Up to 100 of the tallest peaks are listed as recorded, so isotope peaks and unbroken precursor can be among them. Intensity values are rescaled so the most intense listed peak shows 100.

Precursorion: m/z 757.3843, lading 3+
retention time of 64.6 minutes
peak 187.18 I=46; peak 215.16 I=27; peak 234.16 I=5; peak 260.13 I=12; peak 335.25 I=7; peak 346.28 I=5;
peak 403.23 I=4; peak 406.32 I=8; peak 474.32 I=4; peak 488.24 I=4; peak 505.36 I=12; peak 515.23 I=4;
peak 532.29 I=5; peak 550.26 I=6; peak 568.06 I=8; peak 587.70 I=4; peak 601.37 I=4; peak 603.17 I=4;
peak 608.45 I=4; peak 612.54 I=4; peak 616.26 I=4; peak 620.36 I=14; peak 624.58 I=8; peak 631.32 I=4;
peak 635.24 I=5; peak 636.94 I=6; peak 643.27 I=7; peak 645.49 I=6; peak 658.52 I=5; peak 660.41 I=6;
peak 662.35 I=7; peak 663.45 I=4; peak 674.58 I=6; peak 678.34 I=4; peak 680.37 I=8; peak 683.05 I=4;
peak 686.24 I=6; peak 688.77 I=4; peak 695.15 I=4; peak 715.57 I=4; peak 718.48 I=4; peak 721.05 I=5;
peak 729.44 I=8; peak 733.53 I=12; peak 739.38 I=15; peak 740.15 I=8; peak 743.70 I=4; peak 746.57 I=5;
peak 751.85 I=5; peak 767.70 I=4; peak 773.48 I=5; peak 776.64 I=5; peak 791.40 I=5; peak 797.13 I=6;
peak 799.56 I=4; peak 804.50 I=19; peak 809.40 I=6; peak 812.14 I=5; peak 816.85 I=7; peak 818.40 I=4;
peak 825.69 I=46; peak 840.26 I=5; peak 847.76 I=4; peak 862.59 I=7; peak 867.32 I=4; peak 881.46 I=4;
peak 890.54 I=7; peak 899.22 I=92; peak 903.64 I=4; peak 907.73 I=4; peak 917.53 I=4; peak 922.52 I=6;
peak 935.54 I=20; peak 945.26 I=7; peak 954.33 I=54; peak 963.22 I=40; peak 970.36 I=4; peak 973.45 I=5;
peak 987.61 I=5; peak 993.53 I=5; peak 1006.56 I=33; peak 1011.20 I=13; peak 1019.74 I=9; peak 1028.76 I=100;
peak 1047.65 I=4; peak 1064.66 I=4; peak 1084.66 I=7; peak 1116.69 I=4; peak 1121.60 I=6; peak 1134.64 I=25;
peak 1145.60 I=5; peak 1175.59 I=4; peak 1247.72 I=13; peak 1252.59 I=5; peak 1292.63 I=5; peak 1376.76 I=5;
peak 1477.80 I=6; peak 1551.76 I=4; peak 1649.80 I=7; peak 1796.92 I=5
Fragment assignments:
  234.16 y2
  335.25 y3
  406.32 y4
  505.36 y5
  620.36 y6
  733.53 y7
  804.50 y8
  935.54 y9
  1006.56 y10
  1134.64 y11
  568.06 y11^2
  1247.72 y12
  1376.76 y13
  1477.80 y14
  739.38 y14^2
  797.13 y15^2
  1649.80 y16
  825.69 y16^2
  1796.92 y17
  899.22 y17^2
  963.22 y18^2
  1028.76 y19^2
  215.16 b2
  346.28 b3
  474.32 b4
  678.34 b6
  917.53 y9-18
  1116.69 y11-18
  660.41 b6-18
  187.18 a2
Peptide matches:
  TLMQFGDTEIKAMAIDVATSK - high, 99%
PTMs: none; Theoretical neutral mass: 2269.1334 Da; Mass error: -1.0 ppm; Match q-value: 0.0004; Organism: Pogona vitticeps; Observed mass: 2269.131 Da; Residues the ladder does not order: T1-L2, S20-K21

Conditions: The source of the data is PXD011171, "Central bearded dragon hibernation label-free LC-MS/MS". Sampled organism(s): Pogona vitticeps. The proteins had been digested by trypsin. These spectra were measured on Orbitrap Fusion Lumos. Expect fragment mass errors of up to 0.5 m/z.